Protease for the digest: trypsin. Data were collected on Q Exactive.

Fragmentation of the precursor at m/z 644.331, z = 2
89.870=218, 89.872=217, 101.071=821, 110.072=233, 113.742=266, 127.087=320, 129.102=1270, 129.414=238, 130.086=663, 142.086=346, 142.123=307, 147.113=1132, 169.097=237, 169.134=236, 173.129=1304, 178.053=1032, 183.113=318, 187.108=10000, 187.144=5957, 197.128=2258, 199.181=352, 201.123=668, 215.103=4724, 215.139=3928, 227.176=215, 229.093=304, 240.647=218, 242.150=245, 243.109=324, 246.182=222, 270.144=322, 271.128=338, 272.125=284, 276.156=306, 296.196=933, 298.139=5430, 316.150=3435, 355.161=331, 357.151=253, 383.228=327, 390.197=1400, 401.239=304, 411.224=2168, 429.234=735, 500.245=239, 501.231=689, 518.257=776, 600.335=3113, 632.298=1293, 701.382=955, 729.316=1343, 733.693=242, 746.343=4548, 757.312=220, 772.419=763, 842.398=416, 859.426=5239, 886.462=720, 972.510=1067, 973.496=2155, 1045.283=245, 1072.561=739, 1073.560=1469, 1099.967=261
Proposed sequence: DVTLINNQNEK 99%
Calculated mass: 1286.6466 Da
Share of listed intensity explained: 65%
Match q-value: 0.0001
Observed mass: 1286.647 Da
Order not fixed by the main ion series: D1-V2
Ion assignments:
| m/z | ion |
|---|---|
| 101.07 | Imm-Q |
| 129.10 | y1-18 |
| 130.09 | y1-17 |
| 147.11 | y1 |
| 173.13 | internal VT-28 |
| 183.11 | internal VT-18 |
| 187.11 | a2 |
| 199.18 | internal LI-28 |
| 201.12 | internal VT |
| 215.10 | b2 |
| 227.18 | internal LI |
| 229.09 | internal NN |
| 243.11 | internal NQ |
| 276.16 | y2 |
| 298.14 | b3-18 |
| 316.15 | b3 |
| 357.15 | internal NNQ |
| 390.20 | y3 |
| 411.22 | b4-18 |
| 429.23 | b4 |
| 500.25 | y4-18 |
| 501.23 | y4-17 |
| 518.26 | y4 |
| 632.30 | y5 |
| 729.32 | y6-17 |
| 746.34 | y6 |
| 842.40 | y7-17 |
| 859.43 | y7 |
| 972.51 | y8 |
| 1073.56 | y9 |
Looks chimeric with: LTVSNATPAGEVK, 2+, precursor 643.85. Ions: b2 215.14, y2 246.18, b4 401.24, y6 600.34, y7 701.38, y8 772.42, y9 886.46, y10 973.50, y11 1072.56